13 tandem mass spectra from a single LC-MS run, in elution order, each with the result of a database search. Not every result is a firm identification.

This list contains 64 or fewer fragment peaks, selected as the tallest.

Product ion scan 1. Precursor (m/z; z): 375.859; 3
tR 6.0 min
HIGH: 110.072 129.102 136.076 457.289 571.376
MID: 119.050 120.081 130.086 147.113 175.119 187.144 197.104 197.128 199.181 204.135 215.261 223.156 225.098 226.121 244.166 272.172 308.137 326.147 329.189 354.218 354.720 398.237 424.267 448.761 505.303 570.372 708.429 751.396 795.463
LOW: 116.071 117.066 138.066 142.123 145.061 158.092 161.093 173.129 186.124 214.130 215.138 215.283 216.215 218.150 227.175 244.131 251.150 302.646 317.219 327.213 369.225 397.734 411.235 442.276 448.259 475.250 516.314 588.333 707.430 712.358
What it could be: {"MDKYLEQAK": 0.80}
Explained peaks: y1-H2O+ 129.102, immonium Y 136.076, y1+ 147.113, y1-NH3+ 130.086, y6+ 751.396, y2+ 218.150, y5+ 588.333, y4+ 475.250

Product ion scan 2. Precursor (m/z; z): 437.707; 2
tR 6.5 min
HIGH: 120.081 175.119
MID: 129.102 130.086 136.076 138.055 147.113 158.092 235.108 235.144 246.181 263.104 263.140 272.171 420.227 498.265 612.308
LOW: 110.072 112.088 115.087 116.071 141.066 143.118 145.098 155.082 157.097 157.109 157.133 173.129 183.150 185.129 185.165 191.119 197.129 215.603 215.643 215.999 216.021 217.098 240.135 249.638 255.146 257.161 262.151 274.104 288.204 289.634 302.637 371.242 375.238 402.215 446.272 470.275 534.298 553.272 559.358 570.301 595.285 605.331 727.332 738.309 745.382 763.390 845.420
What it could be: {"FDNPEPR": 0.80}
Explained peaks: y1+ 175.119, immonium F 120.081, y2+ 272.171, y4+ 498.265, y5+ 612.308, b2+ 263.104, a2+ 235.108, y1-NH3+ 158.092, y6+ 727.332, immonium R-NH3 112.088, y2-NH3+ 255.146, y4++ 249.638, y5-NH3+ 595.285, y1-H2O+ 157.109

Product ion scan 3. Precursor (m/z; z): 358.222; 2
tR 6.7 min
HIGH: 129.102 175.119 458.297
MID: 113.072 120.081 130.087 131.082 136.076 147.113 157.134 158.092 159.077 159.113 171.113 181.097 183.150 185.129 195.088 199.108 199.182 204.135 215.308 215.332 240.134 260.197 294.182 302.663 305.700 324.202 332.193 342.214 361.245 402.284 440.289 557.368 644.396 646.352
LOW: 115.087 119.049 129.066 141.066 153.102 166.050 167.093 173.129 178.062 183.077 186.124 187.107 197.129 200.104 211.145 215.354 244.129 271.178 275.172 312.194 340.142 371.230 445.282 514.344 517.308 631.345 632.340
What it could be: {"ASVPTIK": 0.98}
Monoisotopic mass: 714.4276 Da; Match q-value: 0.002; Organism: Brachypodium distachyon
Explained peaks: y1-H2O+ 129.102, y4+ 458.297, y1+ 147.113, b2+ 159.077, y1-NH3+ 130.087, y2+ 260.197, a2+ 131.082, int. PTI-H2O 294.182, y5+ 557.368, y4-H2O+ 440.289, b3-H2O+ 240.134, y6+ 644.396, y3+ 361.245, int. PTI 312.194, b2-H2O+ 141.066

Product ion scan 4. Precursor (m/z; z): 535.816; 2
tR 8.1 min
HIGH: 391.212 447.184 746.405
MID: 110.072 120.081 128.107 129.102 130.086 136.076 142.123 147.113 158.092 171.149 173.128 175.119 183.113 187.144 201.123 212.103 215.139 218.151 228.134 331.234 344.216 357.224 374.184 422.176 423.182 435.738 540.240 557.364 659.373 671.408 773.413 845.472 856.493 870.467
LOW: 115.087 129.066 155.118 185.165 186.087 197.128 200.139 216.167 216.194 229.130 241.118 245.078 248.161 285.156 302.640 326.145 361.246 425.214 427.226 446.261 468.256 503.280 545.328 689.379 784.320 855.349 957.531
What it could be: {"LTGQNPVLTK": 0.90}
Monoisotopic mass: 1069.6132 Da; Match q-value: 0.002; Organism: Brachypodium distachyon
Explained peaks: y1-H2O+ 129.102, y1+ 147.113, a2+ 187.144, y8+ 856.493, y1-NH3+ 130.086, y5+ 557.364, y3-NH3+ 344.216, b2+ 215.139, y6+ 671.408, y9+ 957.531, y2+ 248.161, b2-H2O+ 197.128, y3+ 361.246
Probable co-eluting peptide: VTPNNVDIAK (2+), giving b2+ 201.123, y2+ 218.151, y3+ 331.234, y4+ 446.261, y5+ 545.328, y6+ 659.373, y7+ 773.413, y8+ 870.467

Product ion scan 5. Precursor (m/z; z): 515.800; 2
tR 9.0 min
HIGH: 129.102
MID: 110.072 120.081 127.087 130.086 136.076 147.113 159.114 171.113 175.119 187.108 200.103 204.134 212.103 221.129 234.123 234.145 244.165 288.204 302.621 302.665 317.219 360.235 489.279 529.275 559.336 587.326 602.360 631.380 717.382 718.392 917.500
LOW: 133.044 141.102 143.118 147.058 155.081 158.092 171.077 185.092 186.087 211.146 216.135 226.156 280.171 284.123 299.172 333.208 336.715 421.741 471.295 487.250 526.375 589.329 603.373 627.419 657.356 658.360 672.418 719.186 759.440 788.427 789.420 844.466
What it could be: {"LGTQGLQVSK": 0.95}
Monoisotopic mass: 1029.5819 Da; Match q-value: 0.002; Organism: Brachypodium distachyon
Explained peaks: y1-H2O+ 129.102, y1+ 147.113, y1-NH3+ 130.086, y6+ 631.380, a3+ 244.165, b2+ 171.113, y2+ 234.145, y9+ 917.500, a2+ 143.118, y7+ 759.440, y2-H2O+ 216.135, y3+ 333.208, y8-H2O++ 421.741
Probable co-eluting peptide: KSVGDLGPADLEGKR (3+), giving y1+ 175.119, y3+ 360.235, b5+ 487.250, y4+ 489.279, y5+ 602.360, b7+ 657.356, y7+ 788.427

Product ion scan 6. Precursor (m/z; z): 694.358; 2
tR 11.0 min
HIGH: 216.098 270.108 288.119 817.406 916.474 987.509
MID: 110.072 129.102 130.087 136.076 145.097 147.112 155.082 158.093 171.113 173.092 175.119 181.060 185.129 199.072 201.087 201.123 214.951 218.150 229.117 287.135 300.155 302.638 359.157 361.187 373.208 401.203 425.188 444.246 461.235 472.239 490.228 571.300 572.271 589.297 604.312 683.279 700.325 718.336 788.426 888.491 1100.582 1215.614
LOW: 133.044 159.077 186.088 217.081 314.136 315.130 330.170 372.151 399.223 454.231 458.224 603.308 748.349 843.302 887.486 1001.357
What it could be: unknown

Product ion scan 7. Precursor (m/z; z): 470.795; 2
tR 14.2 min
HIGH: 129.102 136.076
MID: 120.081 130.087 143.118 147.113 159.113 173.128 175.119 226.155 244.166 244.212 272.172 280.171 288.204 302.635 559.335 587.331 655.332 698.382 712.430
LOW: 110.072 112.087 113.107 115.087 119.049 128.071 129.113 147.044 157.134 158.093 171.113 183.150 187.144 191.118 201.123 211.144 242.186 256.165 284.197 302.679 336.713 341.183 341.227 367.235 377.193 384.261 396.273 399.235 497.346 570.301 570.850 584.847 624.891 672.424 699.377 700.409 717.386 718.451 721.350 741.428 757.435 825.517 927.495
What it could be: none found

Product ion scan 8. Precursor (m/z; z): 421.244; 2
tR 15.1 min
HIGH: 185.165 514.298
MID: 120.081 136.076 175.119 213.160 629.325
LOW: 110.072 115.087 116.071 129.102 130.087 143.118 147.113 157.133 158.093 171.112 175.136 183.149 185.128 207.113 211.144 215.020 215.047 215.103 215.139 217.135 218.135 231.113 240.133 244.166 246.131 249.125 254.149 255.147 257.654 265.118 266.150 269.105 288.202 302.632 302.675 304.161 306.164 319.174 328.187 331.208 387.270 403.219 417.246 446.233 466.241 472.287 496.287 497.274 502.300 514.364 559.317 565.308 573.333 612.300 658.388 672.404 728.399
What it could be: {"LVDPLER": 0.95}
Monoisotopic mass: 840.4705 Da; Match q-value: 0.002; Organism: Brachypodium distachyon
Explained peaks: y4+ 514.298, a2+ 185.165, y1+ 175.119, y5+ 629.325, b2+ 213.160, y1-NH3+ 158.093, y6+ 728.399, y4-NH3+ 497.274, b3+ 328.187, y2+ 304.161, y3+ 417.246, int. PL-CO 183.149, y5-NH3+ 612.300, int. PL 211.144, y4++ 257.654, int. VD 215.103, y5-H2O++ 306.164, y4-H2O+ 496.287

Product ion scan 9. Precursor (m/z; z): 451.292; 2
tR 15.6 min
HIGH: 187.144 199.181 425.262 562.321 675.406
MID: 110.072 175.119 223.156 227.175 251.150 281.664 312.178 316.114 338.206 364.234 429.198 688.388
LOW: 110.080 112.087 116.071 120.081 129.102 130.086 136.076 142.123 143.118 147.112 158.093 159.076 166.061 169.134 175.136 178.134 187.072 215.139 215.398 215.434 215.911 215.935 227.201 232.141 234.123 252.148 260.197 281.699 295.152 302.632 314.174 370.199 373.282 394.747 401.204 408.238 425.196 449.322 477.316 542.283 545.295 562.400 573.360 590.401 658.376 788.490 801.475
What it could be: no reliable match
Seems to contain ions of: TIDAELIK (2+), giving y1+ 147.112, b2+ 215.139, y2+ 260.197, y3+ 373.282, b4+ 401.204, y5+ 573.360, y6+ 688.388, y7+ 801.475

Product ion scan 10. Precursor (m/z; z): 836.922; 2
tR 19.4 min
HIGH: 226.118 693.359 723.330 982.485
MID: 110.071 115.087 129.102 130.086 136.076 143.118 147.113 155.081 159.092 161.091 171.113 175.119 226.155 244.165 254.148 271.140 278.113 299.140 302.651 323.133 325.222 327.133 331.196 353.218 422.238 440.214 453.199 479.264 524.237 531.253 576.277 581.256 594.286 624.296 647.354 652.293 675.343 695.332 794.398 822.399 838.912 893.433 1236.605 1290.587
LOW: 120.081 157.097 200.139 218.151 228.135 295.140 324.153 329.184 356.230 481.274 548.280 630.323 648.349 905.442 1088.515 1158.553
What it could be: unassigned

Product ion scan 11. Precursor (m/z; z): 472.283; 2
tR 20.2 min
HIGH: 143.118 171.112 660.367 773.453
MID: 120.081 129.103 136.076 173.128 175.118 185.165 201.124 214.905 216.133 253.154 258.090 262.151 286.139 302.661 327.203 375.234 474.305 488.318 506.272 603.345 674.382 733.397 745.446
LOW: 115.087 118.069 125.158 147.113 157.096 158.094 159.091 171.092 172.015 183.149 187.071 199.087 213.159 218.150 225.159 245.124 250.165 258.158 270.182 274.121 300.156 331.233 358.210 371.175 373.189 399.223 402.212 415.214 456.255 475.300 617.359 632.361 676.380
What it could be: {"GLVGEIISR": 0.80, "GLIGEVISR": 0.15}
More than one sequence is compatible with the scan.
Explained peaks for the first candidate: a2+ 143.118, b2+ 171.112, y7+ 773.453, y6+ 674.382, y3+ 375.234, y1+ 175.118, int. VGE 286.139, y4+ 488.318, b4+ 327.203, y2+ 262.151, b3+ 270.182, y5+ 617.359, int. GEI 300.156, y2-NH3+ 245.124, int. LVGE 399.223, y1-NH3+ 158.094, y3-NH3+ 358.210

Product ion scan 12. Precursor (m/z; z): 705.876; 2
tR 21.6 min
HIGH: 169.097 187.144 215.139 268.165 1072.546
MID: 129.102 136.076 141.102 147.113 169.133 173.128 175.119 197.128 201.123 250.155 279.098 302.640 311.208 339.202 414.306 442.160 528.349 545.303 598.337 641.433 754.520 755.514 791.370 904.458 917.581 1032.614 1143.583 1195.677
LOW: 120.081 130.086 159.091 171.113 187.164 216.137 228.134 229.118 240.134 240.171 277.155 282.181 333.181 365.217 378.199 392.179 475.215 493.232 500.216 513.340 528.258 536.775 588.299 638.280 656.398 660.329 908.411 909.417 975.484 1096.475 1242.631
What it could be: unassigned

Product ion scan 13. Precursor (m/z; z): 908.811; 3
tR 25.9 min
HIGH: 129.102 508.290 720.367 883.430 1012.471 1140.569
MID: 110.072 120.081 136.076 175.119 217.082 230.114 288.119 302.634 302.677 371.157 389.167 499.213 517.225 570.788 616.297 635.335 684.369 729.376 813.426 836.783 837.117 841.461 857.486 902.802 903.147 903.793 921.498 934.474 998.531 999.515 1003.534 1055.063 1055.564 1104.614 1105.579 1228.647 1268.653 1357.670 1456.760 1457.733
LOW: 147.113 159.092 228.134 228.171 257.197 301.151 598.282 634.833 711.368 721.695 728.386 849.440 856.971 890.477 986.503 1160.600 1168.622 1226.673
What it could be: unknown

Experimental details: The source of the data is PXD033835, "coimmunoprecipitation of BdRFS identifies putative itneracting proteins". Sample species: Brachypodium distachyon. Cleavage enzyme: trypsin. Spectra were acquired by HCD fragmentation; the instrument was Q Exactive HF.